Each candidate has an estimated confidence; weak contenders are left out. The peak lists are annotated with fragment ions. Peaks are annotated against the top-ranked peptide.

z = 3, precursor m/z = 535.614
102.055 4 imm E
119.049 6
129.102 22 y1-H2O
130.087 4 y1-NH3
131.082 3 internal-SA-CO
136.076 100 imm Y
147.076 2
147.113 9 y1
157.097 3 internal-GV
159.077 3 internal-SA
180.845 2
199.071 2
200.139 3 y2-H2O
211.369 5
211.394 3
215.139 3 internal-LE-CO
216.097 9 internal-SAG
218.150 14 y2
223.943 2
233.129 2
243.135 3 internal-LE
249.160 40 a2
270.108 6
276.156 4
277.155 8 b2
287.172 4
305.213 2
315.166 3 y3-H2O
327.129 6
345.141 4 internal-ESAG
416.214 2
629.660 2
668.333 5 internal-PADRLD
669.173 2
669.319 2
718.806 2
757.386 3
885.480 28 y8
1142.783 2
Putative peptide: YLESAGVPADRLDAK 0.90
PTMs: none | Chemical formula: C70H113N19O24 | Explained intensity: 82% | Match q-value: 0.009 | Observed mass: 1603.820 Da | Order not shown by the fragments: Y1-L2, E3-V7, P8-D13

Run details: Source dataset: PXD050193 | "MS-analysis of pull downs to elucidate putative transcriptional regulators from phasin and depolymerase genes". This one is from Cupriavidus necator H16. Recorded for this sample: strain: Re2058/pCB113 (derived from H16); material: promoter pull-down eluate from crude protein extract; medium: mineral salts medium with canola oil and urea; treatment: promoter DNA pull-down. Digest: trypsin. Instrument of acquisition: Q Exactive HF. Fragment peaks have been charge-reduced to 1+ wherever their charge could be determined.